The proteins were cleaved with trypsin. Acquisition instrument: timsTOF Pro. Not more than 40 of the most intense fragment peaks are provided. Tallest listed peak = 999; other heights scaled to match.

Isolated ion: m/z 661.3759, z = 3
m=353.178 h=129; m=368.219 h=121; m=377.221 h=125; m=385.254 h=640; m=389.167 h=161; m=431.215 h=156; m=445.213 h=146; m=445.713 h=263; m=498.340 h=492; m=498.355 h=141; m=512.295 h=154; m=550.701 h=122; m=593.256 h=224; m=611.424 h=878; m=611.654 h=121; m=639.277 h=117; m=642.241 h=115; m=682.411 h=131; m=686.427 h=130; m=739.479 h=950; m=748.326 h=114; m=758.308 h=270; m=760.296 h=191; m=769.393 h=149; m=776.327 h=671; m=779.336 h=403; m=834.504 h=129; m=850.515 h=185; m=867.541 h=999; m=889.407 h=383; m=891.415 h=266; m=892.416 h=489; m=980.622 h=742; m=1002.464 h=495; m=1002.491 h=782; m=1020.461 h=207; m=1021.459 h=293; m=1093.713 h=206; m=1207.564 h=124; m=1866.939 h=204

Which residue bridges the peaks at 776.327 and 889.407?
The spacing of 113.080 matches leucine or isoleucine (L/I), whose residue mass is 113.084.

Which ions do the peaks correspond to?
y(3) +PLR = 385.254, y(4) +L = 498.340, y(5) +L = 611.424, y(6) +Q = 739.479, y(7) +Q = 867.541, y(8) +L = 980.622, y(9) +I = 1093.713, b(6) = 776.327, b(7) +I = 889.407, b(7)++ = 445.213, b(8) +I = 1002.491, y(7)-NH3 = 850.515, b(6)-H2O = 758.308, a(6) = 748.326

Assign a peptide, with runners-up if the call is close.
1) C(+71.04)KEENTIILQQLLPLR	confident, 99%

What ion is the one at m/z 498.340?
That peak, m/z 498.340, is y(4): the last 4 residues (LPLR), charge 1+.

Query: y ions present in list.
y3, y4, y5, y6, y7, y8 and y9.

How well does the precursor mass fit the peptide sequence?
Calculated m/z 661.3750 implies an error of +1.4 ppm.